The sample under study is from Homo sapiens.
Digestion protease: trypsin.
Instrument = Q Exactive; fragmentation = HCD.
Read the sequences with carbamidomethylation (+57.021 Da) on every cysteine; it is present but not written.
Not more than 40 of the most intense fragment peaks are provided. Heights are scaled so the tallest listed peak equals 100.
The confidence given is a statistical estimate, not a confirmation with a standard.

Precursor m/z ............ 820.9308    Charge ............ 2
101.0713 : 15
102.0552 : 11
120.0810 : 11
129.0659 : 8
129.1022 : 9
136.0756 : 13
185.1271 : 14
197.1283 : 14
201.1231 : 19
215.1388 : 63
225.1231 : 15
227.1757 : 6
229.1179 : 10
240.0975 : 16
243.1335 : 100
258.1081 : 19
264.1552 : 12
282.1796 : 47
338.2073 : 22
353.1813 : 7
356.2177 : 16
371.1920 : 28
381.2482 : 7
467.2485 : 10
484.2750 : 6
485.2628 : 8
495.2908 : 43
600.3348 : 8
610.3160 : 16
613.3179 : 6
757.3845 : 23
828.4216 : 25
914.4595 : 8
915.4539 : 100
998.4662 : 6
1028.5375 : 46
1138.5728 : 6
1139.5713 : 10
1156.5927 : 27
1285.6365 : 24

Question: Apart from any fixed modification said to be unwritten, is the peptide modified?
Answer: Yes, a heavy SILAC label on R14.

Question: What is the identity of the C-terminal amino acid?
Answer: R, arginine.

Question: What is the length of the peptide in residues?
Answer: It has 14 residues.

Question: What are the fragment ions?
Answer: {"Imm-Q": 101.0713, "a1": 102.0552, "Imm-F": 120.0810, "y1": 185.1271, "int. VP": 197.1283, "int. IS": 201.1231, "a2": 215.1388, "b2-18": 225.1231, "int. LL": 227.1757, "int. EQ-18": 240.0975, "b2": 243.1335, "int. EQ": 258.1081, "y2": 282.1796, "b3-18": 338.2073, "int. LEQ-18": 353.1813, "b3": 356.2177, "int. LEQ": 371.1920, "y3": 381.2482, "b4-18": 467.2485, "int. LLEQ": 484.2750, "b4": 485.2628, "y4": 495.2908, "y5": 610.3160, "b5": 613.3179, "y6": 757.3845, "y7": 828.4216, "y8": 915.4539, "y9": 1028.5375, "y10-17": 1139.5713, "y10": 1156.5927, "y11": 1285.6365}

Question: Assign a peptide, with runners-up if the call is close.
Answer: ELLEQISAFDNVPR(+10.01)
Probability: 99%